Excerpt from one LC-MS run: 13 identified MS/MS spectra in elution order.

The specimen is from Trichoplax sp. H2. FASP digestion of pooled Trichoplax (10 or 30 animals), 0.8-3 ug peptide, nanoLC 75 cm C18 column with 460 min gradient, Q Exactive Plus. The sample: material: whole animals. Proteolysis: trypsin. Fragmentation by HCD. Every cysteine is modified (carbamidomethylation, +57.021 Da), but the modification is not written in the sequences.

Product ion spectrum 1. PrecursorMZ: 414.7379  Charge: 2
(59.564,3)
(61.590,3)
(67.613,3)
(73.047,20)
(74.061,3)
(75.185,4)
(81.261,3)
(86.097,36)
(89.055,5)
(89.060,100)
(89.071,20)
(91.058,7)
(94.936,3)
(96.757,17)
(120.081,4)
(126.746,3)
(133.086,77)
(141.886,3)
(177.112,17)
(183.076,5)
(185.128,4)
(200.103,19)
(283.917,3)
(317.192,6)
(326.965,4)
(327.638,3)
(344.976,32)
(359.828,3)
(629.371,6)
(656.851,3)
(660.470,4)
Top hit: AQAQIAAR (0.90)
Peaks accounted for:
(59.564,3) ?
(61.590,3) ?
(67.613,3) ?
(73.047,20) ?
(74.061,3) ?
(75.185,4) ?
(81.261,3) ?
(86.097,36) immonium L/I
(89.055,5) ?
(89.060,100) ?
(89.071,20) ?
(91.058,7) ?
(94.936,3) ?
(96.757,17) ?
(120.081,4) ?
(126.746,3) ?
(133.086,77) ?
(141.886,3) ?
(177.112,17) ?
(183.076,5) b2-NH3
(185.128,4) ?
(200.103,19) b2
(283.917,3) ?
(317.192,6) y3
(326.965,4) ?
(327.638,3) ?
(344.976,32) ?
(359.828,3) ?
(629.371,6) y6
(656.851,3) ?
(660.470,4) ?

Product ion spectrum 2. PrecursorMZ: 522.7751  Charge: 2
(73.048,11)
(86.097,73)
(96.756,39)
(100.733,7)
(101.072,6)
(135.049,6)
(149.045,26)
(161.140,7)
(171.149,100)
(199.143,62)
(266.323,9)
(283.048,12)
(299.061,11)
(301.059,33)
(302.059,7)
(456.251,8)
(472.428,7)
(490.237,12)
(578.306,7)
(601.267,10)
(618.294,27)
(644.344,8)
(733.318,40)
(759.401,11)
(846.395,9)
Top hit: VVIDQGGNSR (0.90)
Peaks accounted for:
(73.048,11) ?
(86.097,73) immonium L/I
(96.756,39) ?
(100.733,7) ?
(101.072,6) ?
(135.049,6) ?
(149.045,26) ?
(161.140,7) ?
(171.149,100) a2
(199.143,62) b2
(266.323,9) ?
(283.048,12) ?
(299.061,11) ?
(301.059,33) ?
(302.059,7) ?
(456.251,8) ?
(472.428,7) ?
(490.237,12) y5
(578.306,7) ?
(601.267,10) y6-NH3
(618.294,27) y6
(644.344,8) ?
(733.318,40) y7
(759.401,11) ?
(846.395,9) y8

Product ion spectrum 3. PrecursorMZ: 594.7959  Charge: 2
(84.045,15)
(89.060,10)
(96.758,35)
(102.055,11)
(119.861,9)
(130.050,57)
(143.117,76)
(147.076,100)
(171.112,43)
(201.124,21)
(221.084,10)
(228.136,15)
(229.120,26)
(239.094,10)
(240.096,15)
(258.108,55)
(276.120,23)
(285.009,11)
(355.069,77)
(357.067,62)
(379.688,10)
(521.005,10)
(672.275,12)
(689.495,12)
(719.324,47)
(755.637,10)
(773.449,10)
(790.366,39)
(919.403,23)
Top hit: AVVEASDDNIR (0.90)
Peaks accounted for:
(84.045,15) immonium E-H2O
(89.060,10) ?
(96.758,35) ?
(102.055,11) immonium E
(119.861,9) ?
(130.050,57) ?
(143.117,76) a2
(147.076,100) ?
(171.112,43) b2
(201.124,21) ?
(221.084,10) ?
(228.136,15) ?
(229.120,26) ?
(239.094,10) ?
(240.096,15) ?
(258.108,55) ?
(276.120,23) ?
(285.009,11) ?
(355.069,77) ?
(357.067,62) ?
(379.688,10) ?
(521.005,10) ?
(672.275,12) ?
(689.495,12) ?
(719.324,47) y6
(755.637,10) ?
(773.449,10) ?
(790.366,39) y7
(919.403,23) y8

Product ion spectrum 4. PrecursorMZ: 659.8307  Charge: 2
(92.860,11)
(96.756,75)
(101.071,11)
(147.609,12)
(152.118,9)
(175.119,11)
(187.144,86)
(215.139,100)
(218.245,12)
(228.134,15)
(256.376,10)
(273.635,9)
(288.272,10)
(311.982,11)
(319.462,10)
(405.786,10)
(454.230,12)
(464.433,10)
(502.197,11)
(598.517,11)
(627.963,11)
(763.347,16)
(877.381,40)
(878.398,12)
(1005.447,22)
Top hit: TLVQNCGGNSIR (0.90)
Peaks accounted for:
(92.860,11) ?
(96.756,75) ?
(101.071,11) immonium Q
(147.609,12) ?
(152.118,9) ?
(175.119,11) y1
(187.144,86) a2
(215.139,100) b2
(218.245,12) ?
(228.134,15) internal-VQ
(256.376,10) ?
(273.635,9) ?
(288.272,10) ?
(311.982,11) ?
(319.462,10) ?
(405.786,10) ?
(454.230,12) ?
(464.433,10) ?
(502.197,11) ?
(598.517,11) ?
(627.963,11) ?
(763.347,16) y7
(877.381,40) y8
(878.398,12) ?
(1005.447,22) y9

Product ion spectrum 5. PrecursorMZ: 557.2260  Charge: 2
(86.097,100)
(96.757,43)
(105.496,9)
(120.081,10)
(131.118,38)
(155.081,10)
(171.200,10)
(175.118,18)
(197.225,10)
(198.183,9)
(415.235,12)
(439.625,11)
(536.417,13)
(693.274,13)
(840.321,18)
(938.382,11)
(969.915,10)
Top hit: ICFDNECR (0.90)
Peaks accounted for:
(86.097,100) immonium L/I
(96.757,43) ?
(105.496,9) ?
(120.081,10) immonium F
(131.118,38) ?
(155.081,10) ?
(171.200,10) ?
(175.118,18) y1
(197.225,10) ?
(198.183,9) ?
(415.235,12) ?
(439.625,11) ?
(536.417,13) ?
(693.274,13) y5
(840.321,18) y6
(938.382,11) ?
(969.915,10) ?

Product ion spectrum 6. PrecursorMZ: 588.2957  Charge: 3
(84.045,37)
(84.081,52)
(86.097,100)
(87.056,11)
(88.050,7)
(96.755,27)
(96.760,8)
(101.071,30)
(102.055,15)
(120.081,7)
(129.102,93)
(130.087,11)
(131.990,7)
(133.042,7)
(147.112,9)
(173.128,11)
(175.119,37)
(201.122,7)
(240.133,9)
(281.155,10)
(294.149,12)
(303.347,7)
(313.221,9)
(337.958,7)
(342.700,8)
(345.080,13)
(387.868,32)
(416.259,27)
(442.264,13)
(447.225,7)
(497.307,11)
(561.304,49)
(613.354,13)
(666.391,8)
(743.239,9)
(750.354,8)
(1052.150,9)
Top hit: KEIEIAQNEM(ox)PGLM(ox)K (0.90)
Peaks accounted for:
(84.045,37) immonium E-H2O
(84.081,52) immonium K-NH3
(86.097,100) immonium L/I
(87.056,11) immonium N
(88.050,7) ?
(96.755,27) ?
(96.760,8) ?
(101.071,30) immonium Q
(102.055,15) immonium E
(120.081,7) ?
(129.102,93) y1-H2O
(130.087,11) y1-NH3
(131.990,7) ?
(133.042,7) ?
(147.112,9) y1
(173.128,11) ?
(175.119,37) ?
(201.122,7) ?
(240.133,9) b2-H2O
(281.155,10) y5++
(294.149,12) y2
(303.347,7) ?
(313.221,9) ?
(337.958,7) ?
(342.700,8) b6++
(345.080,13) ?
(387.868,32) ?
(416.259,27) ?
(442.264,13) ?
(447.225,7) y4-NH3
(497.307,11) y5-CH4SO
(561.304,49) y5
(613.354,13) b5
(666.391,8) ?
(743.239,9) ?
(750.354,8) ?
(1052.150,9) ?

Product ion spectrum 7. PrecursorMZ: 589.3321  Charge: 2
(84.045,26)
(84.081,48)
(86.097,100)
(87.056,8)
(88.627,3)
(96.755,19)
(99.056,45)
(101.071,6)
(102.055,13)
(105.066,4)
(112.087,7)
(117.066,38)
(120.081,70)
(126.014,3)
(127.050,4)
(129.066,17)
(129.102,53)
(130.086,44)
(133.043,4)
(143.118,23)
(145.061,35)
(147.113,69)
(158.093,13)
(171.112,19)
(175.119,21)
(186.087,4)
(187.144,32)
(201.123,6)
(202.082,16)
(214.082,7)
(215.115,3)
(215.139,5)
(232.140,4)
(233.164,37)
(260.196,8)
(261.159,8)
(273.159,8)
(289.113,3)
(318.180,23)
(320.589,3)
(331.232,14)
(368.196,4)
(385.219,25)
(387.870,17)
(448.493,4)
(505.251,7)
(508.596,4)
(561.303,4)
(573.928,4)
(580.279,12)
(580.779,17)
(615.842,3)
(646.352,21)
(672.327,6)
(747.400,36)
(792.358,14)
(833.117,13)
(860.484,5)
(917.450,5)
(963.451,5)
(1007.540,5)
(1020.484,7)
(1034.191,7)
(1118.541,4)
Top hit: VAFITGGGTGIGK (0.85)
Peaks accounted for:
(84.045,26) ?
(84.081,48) immonium K-NH3
(86.097,100) immonium L/I
(87.056,8) ?
(88.627,3) ?
(96.755,19) ?
(99.056,45) ?
(101.071,6) ?
(102.055,13) ?
(105.066,4) ?
(112.087,7) ?
(117.066,38) ?
(120.081,70) immonium F
(126.014,3) ?
(127.050,4) ?
(129.066,17) ?
(129.102,53) y1-H2O
(130.086,44) y1-NH3
(133.043,4) ?
(143.118,23) a2
(145.061,35) ?
(147.113,69) y1
(158.093,13) ?
(171.112,19) b2
(175.119,21) ?
(186.087,4) ?
(187.144,32) ?
(201.123,6) ?
(202.082,16) ?
(214.082,7) ?
(215.115,3) ?
(215.139,5) ?
(232.140,4) ?
(233.164,37) ?
(260.196,8) ?
(261.159,8) ?
(273.159,8) ?
(289.113,3) ?
(318.180,23) b3
(320.589,3) ?
(331.232,14) ?
(368.196,4) ?
(385.219,25) ?
(387.870,17) ?
(448.493,4) ?
(505.251,7) ?
(508.596,4) ?
(561.303,4) ?
(573.928,4) ?
(580.279,12) ?
(580.779,17) ?
(615.842,3) ?
(646.352,21) b7
(672.327,6) ?
(747.400,36) y9
(792.358,14) ?
(833.117,13) ?
(860.484,5) y10
(917.450,5) ?
(963.451,5) ?
(1007.540,5) y11
(1020.484,7) ?
(1034.191,7) ?
(1118.541,4) ?

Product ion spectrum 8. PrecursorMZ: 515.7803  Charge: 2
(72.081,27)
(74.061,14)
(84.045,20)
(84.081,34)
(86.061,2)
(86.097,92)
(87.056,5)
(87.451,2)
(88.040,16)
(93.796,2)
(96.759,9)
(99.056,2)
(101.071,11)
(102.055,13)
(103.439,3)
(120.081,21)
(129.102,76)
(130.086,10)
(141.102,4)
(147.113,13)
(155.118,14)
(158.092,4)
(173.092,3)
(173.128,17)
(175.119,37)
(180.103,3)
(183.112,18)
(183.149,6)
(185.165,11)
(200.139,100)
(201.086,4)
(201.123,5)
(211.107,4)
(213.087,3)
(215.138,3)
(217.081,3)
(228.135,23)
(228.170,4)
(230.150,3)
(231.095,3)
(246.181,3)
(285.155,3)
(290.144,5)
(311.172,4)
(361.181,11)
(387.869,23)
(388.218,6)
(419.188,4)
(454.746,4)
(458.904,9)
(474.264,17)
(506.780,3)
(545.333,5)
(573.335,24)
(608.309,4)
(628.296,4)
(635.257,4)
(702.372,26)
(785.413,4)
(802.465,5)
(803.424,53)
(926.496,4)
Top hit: NLTEVLADR (0.99)
Peaks accounted for:
(72.081,27) immonium V
(74.061,14) immonium T
(84.045,20) immonium E-H2O
(84.081,34) ?
(86.061,2) ?
(86.097,92) immonium L/I
(87.056,5) a1
(87.451,2) ?
(88.040,16) immonium D
(93.796,2) ?
(96.759,9) ?
(99.056,2) ?
(101.071,11) ?
(102.055,13) immonium E
(103.439,3) ?
(120.081,21) ?
(129.102,76) ?
(130.086,10) ?
(141.102,4) ?
(147.113,13) ?
(155.118,14) ?
(158.092,4) y1-NH3
(173.092,3) ?
(173.128,17) ?
(175.119,37) y1
(180.103,3) ?
(183.112,18) ?
(183.149,6) ?
(185.165,11) ?
(200.139,100) a2
(201.086,4) ?
(201.123,5) ?
(211.107,4) b2-NH3
(213.087,3) internal-TE-H2O
(215.138,3) internal-LT
(217.081,3) ?
(228.135,23) b2
(228.170,4) ?
(230.150,3) ?
(231.095,3) internal-TE
(246.181,3) ?
(285.155,3) ?
(290.144,5) y2
(311.172,4) b3-H2O
(361.181,11) y3
(387.869,23) ?
(388.218,6) ?
(419.188,4) ?
(454.746,4) ?
(458.904,9) ?
(474.264,17) y4
(506.780,3) parent-H2O++
(545.333,5) ?
(573.335,24) y5
(608.309,4) ?
(628.296,4) ?
(635.257,4) ?
(702.372,26) y6
(785.413,4) y7-H2O
(802.465,5) ?
(803.424,53) y7
(926.496,4) ?

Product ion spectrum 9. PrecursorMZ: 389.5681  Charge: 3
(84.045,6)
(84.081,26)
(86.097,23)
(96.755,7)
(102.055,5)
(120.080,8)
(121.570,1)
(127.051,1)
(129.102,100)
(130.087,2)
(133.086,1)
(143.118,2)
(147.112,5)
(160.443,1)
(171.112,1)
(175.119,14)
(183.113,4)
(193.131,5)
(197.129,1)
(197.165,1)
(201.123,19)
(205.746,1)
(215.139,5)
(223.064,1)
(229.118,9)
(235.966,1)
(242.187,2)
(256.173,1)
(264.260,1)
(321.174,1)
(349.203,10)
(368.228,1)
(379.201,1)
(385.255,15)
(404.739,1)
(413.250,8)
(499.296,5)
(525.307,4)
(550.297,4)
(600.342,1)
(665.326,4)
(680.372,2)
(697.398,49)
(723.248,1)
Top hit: VELKPTNPIR (0.99)
Peaks accounted for:
(84.045,6) immonium E-H2O
(84.081,26) immonium K-NH3
(86.097,23) immonium L/I
(96.755,7) ?
(102.055,5) immonium E
(120.080,8) ?
(121.570,1) ?
(127.051,1) ?
(129.102,100) ?
(130.087,2) ?
(133.086,1) ?
(143.118,2) ?
(147.112,5) ?
(160.443,1) ?
(171.112,1) ?
(175.119,14) y1
(183.113,4) ?
(193.131,5) y3++
(197.129,1) ?
(197.165,1) ?
(201.123,19) a2
(205.746,1) ?
(215.139,5) ?
(223.064,1) ?
(229.118,9) b2
(235.966,1) ?
(242.187,2) internal-LK
(256.173,1) ?
(264.260,1) ?
(321.174,1) ?
(349.203,10) y6++
(368.228,1) y3-NH3
(379.201,1) ?
(385.255,15) y3
(404.739,1) y7-NH3++
(413.250,8) y7++
(499.296,5) y4
(525.307,4) y9-H2O++
(550.297,4) ?
(600.342,1) y5
(665.326,4) ?
(680.372,2) y6-NH3
(697.398,49) y6
(723.248,1) ?

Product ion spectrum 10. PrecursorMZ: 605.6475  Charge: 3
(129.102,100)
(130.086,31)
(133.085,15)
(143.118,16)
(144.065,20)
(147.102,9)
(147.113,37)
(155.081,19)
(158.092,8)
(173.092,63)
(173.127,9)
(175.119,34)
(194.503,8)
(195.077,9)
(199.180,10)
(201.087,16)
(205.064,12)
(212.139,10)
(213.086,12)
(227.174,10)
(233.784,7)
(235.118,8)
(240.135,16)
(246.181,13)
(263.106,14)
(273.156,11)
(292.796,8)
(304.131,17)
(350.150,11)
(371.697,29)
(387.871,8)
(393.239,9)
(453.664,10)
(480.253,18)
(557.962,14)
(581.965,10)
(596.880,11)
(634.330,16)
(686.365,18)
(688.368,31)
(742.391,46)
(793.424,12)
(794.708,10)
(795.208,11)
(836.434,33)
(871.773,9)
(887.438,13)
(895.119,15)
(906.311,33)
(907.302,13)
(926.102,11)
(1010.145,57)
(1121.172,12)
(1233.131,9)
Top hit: (ac)-TSGGVTVKDVSPHDFVK (0.90)
Peaks accounted for:
(129.102,100) y1-H2O
(130.086,31) y1-NH3
(133.085,15) ?
(143.118,16) ?
(144.065,20) b1
(147.102,9) ?
(147.113,37) y1
(155.081,19) ?
(158.092,8) ?
(173.092,63) ?
(173.127,9) ?
(175.119,34) ?
(194.503,8) ?
(195.077,9) ?
(199.180,10) ?
(201.087,16) ?
(205.064,12) ?
(212.139,10) ?
(213.086,12) b2-H2O
(227.174,10) ?
(233.784,7) ?
(235.118,8) ?
(240.135,16) ?
(246.181,13) y2
(263.106,14) ?
(273.156,11) ?
(292.796,8) ?
(304.131,17) ?
(350.150,11) ?
(371.697,29) y6++
(387.871,8) ?
(393.239,9) ?
(453.664,10) ?
(480.253,18) ?
(557.962,14) y16+++
(581.965,10) ?
(596.880,11) ?
(634.330,16) ?
(686.365,18) y12++
(688.368,31) ?
(742.391,46) y6
(793.424,12) ?
(794.708,10) ?
(795.208,11) ?
(836.434,33) y16++
(871.773,9) ?
(887.438,13) b9
(895.119,15) ?
(906.311,33) ?
(907.302,13) ?
(926.102,11) ?
(1010.145,57) ?
(1121.172,12) ?
(1233.131,9) ?

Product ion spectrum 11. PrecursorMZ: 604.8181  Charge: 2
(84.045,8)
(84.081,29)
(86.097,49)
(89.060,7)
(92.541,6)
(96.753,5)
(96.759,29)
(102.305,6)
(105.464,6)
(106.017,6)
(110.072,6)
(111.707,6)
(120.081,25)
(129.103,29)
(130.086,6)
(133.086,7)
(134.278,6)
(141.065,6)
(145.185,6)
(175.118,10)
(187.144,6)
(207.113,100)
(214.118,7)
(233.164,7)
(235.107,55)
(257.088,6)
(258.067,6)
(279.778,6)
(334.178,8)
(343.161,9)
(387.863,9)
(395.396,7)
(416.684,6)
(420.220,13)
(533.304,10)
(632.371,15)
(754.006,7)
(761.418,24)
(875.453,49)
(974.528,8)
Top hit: SFVNEVLTGSR (0.99)
Peaks accounted for:
(84.045,8) immonium E-H2O
(84.081,29) ?
(86.097,49) immonium L/I
(89.060,7) ?
(92.541,6) ?
(96.753,5) ?
(96.759,29) ?
(102.305,6) ?
(105.464,6) ?
(106.017,6) ?
(110.072,6) ?
(111.707,6) ?
(120.081,25) immonium F
(129.103,29) ?
(130.086,6) ?
(133.086,7) ?
(134.278,6) ?
(141.065,6) ?
(145.185,6) ?
(175.118,10) y1
(187.144,6) ?
(207.113,100) a2
(214.118,7) internal-VN
(233.164,7) ?
(235.107,55) b2
(257.088,6) ?
(258.067,6) ?
(279.778,6) ?
(334.178,8) b3
(343.161,9) internal-VNE
(387.863,9) ?
(395.396,7) ?
(416.684,6) ?
(420.220,13) y4
(533.304,10) y5
(632.371,15) y6
(754.006,7) ?
(761.418,24) y7
(875.453,49) y8
(974.528,8) y9

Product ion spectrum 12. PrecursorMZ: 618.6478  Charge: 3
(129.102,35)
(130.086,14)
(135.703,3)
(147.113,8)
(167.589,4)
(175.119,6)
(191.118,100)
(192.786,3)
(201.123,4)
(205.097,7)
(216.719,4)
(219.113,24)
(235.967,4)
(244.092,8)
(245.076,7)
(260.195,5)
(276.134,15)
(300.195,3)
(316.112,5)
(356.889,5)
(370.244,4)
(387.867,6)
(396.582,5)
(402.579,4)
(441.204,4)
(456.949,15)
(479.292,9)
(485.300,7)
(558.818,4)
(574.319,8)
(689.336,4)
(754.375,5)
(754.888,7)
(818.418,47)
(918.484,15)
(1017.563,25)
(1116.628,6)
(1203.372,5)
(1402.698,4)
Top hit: AFGADEFVVTKDADQLK (0.99)
Peaks accounted for:
(129.102,35) y1-H2O
(130.086,14) y1-NH3
(135.703,3) ?
(147.113,8) y1
(167.589,4) ?
(175.119,6) ?
(191.118,100) a2
(192.786,3) ?
(201.123,4) internal-VT
(205.097,7) internal-FG
(216.719,4) ?
(219.113,24) b2
(235.967,4) ?
(244.092,8) internal-DQ
(245.076,7) internal-DE
(260.195,5) y2
(276.134,15) b3
(300.195,3) ?
(316.112,5) internal-ADE
(356.889,5) ?
(370.244,4) y3-H2O
(387.867,6) ?
(396.582,5) ?
(402.579,4) ?
(441.204,4) ?
(456.949,15) ?
(479.292,9) ?
(485.300,7) ?
(558.818,4) y10++
(574.319,8) y5
(689.336,4) y6
(754.375,5) y13++
(754.888,7) ?
(818.418,47) y15++
(918.484,15) y8
(1017.563,25) y9
(1116.628,6) y10
(1203.372,5) ?
(1402.698,4) ?

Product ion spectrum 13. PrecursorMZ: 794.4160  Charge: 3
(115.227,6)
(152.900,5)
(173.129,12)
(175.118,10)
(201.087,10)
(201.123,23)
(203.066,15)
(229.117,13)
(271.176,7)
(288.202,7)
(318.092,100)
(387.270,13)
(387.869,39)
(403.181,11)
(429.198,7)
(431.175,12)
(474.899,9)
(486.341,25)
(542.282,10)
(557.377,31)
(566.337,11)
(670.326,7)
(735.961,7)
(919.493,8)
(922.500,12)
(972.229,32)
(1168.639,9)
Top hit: SDDLIAEEVIQFVAGEVGPHKK (0.90)
Peaks accounted for:
(115.227,6) ?
(152.900,5) ?
(173.129,12) ?
(175.118,10) ?
(201.087,10) ?
(201.123,23) ?
(203.066,15) b2
(229.117,13) ?
(271.176,7) ?
(288.202,7) ?
(318.092,100) b3
(387.270,13) ?
(387.869,39) ?
(403.181,11) a4
(429.198,7) internal-AEEV
(431.175,12) b4
(474.899,9) ?
(486.341,25) ?
(542.282,10) ?
(557.377,31) ?
(566.337,11) y5
(670.326,7) ?
(735.961,7) ?
(919.493,8) y17++
(922.500,12) y9
(972.229,32) ?
(1168.639,9) y11